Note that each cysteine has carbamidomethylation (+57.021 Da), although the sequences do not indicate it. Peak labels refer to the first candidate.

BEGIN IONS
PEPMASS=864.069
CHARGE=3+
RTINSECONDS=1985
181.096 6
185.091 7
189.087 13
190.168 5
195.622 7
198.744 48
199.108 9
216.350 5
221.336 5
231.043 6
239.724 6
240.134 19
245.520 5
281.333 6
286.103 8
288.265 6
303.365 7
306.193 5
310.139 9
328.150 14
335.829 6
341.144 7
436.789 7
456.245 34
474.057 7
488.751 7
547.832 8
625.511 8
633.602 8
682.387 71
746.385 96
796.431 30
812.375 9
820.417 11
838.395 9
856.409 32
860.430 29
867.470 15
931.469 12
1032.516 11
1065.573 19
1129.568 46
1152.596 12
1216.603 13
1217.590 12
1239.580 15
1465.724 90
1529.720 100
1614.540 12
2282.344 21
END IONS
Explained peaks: 746.385 y6 | 860.430 y7 +N | 931.469 y8 +A | 1032.516 y9 +T | 1129.568 y10 +P | 1216.603 y11 +S | 1529.720 y14 +PSE | 189.087 b2 +ST | 682.387 y6-CH4SO | 796.431 y7-CH4SO | 867.470 y8-CH4SO | 1065.573 y10-CH4SO | 1152.596 y11-CH4SO | 1465.724 y14-CH4SO | 820.417 y15-H2O++ | 286.103 b3-H2O | 310.139 int(PTE-H2O) | 328.150 int(PTE) | 341.144 int(NPE) | 456.245 int(PTEK)
Hits:
- STDNSTPTEKPSESPTANPEM[+15.9949]VVR (prob. 0.90)
Theoretical neutral mass: 2589.1864 Da | Explained intensity: 67% | Backbone bonds with an ion: 8 of 23 | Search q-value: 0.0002 | Taxon: Schistosoma mansoni | Measured neutral mass: 2589.185 Da | Stretches of unproven order: S1-T2, D3-K10, P11-E13, P19-R24

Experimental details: Sample from Schistosoma mansoni. Conditions of this sample: material: esophageal fragment of adult worm; time: adult, 45 days after mouse infection. The protease used was trypsin. Which instrument? Q Exactive HF.